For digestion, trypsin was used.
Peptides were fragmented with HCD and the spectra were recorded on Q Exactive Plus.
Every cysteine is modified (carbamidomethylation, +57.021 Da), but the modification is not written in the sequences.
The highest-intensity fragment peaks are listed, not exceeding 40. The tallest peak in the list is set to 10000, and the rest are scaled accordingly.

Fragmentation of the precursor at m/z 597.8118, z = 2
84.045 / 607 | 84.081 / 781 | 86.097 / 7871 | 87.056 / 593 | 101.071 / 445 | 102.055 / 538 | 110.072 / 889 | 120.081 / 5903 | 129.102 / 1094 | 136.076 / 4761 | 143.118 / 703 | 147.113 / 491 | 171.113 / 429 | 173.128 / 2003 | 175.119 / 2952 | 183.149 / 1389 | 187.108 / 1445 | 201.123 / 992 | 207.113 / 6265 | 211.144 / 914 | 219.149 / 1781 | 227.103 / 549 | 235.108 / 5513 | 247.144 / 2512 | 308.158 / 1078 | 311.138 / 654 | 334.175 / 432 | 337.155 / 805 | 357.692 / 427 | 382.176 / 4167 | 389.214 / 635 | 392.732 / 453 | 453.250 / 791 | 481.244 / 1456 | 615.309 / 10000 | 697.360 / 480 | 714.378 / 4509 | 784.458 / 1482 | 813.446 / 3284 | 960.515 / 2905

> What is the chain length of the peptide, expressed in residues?
Residues: 10.

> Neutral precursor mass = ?
In daltons, 1193.609, from (m/z − 1.00728) × 2.

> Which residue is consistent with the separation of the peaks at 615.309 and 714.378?
Peak-to-peak difference 99.069; matches valine (V), residue mass 99.068.

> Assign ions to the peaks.
  615.309 y5
  207.113 a2
  120.081 immonium F
  235.108 b2
  136.076 immonium Y
  714.378 y6
  382.176 b3
  813.446 y7
  175.119 y1
  960.515 y8
  247.144 internal FV
  219.149 internal FV-CO
  481.244 b4
  308.158 y5++
  453.250 a4
  311.138 internal YF
  389.214 y3
  84.045 immonium E-H2O
  227.103 internal PE
  102.055 immonium E
  357.692 y6++

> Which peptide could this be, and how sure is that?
{"AYFVVPEVDR": "almost certain"}

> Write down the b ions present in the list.
b2, b3 and b4.

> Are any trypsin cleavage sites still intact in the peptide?
None were missed.